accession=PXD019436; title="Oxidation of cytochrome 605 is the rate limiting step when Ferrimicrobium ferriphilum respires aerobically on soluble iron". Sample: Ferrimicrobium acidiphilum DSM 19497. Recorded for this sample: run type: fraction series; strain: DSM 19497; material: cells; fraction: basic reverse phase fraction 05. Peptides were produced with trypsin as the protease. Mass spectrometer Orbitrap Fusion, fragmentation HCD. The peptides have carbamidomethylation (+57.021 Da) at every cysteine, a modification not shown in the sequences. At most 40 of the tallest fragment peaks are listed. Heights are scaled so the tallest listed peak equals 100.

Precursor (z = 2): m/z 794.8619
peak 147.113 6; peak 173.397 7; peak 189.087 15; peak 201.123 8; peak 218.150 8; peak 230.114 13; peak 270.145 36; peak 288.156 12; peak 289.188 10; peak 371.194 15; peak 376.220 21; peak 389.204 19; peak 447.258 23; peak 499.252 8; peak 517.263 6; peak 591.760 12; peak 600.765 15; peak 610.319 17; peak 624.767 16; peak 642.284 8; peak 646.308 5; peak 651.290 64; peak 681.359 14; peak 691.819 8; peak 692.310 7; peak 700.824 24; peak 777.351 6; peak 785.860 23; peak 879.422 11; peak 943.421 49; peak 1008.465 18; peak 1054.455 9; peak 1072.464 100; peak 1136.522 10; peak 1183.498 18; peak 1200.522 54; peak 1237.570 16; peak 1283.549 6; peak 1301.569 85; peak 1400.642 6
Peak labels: 147.113 = y1 | 189.087 = b2 | 201.123 = y2-NH3 | 218.150 = y2 | 230.114 = int(TQ) | 270.145 = b3-H2O | 288.156 = b3 | 289.188 = y3 | 371.194 = b4-H2O | 376.220 = y4 | 389.204 = b4 | 447.258 = y5 | 499.252 = b5-H2O | 517.263 = b5 | 591.760 = y11-H2O++ | 600.765 = y11++ | 610.319 = y6 | 642.284 = y12-H2O++ | 646.308 = b6 | 651.290 = y12++ | 681.359 = y7 | 691.819 = y13-H2O++ | 692.310 = y13-NH3++ | 700.824 = y13++ | 785.860 = p-H2O++ | 879.422 = y9-CH4SO | 943.421 = y9 | 1008.465 = y10-CH4SO | 1054.455 = y10-H2O | 1072.464 = y10 | 1136.522 = y11-CH4SO | 1183.498 = y11-NH3 | 1200.522 = y11 | 1237.570 = y12-CH4SO | 1283.549 = y12-H2O | 1301.569 = y12 | 1400.642 = y13
Hits:
1. TSVTQEM[Oxidation]DAYASAAK (0.99)
Elemental formula: C65H105N17O27S; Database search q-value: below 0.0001; Source protein: Periplasmic oligopeptide-binding protein (oppA, A0A0D8FXN5); Taxon: Ferrimicrobium acidiphilum; Observed mass: 1587.709 Da; Peptide ends: one end was not made by the enzyme